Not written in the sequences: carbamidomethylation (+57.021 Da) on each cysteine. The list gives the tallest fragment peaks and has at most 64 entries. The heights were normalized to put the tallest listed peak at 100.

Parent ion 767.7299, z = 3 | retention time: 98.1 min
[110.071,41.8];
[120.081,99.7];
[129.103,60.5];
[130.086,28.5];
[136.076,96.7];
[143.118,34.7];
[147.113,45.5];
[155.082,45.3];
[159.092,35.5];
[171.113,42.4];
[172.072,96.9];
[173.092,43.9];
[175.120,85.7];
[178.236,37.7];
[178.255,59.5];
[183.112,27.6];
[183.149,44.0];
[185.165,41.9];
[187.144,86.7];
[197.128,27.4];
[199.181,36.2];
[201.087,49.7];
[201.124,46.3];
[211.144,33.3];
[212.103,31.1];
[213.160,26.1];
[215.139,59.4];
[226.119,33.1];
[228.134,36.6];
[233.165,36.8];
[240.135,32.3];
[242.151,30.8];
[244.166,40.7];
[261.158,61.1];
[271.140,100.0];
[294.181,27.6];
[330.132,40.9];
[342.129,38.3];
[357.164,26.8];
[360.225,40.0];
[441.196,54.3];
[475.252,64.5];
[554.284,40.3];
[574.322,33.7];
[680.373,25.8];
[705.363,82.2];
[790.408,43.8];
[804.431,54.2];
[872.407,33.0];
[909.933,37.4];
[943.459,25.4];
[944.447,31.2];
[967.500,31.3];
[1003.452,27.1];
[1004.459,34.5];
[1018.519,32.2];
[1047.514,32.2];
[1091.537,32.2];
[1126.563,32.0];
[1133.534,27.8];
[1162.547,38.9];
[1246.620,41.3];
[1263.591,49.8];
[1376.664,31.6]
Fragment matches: 147.113 = y1, 261.158 = y3, 360.225 = y4, 475.252 = y5, 574.322 = y6, 705.363 = y7, 804.431 = y8, 1047.514 = y10, 1162.547 = y11, 1263.591 = y12, 1376.664 = y13, 172.072 = b2, 271.140 = b3, 129.103 = y1-H2O, 130.086 = y1-NH3, 680.373 = b8-H2O, 228.134 = int(VAG)
Leading candidate: GNVVAGTVVQITDNEVMVDVGGK (confidence 99%)
PTMs: none | Error: -0.1 ppm | Explained intensity: 31% | Bonds covered: 13 of 22 | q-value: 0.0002 | Precursor neutral mass: 2300.168 Da | Order not fixed by the main ion series: G1-N2, V4-Q10, N14-E15

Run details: Taxonomy: Moorella thermoacetica ATCC 39073. Sample conditions: strain: ATCC 39073. Proteins were cut into peptides with trypsin. Data were collected with HCD fragmentation on Orbitrap Fusion Lumos.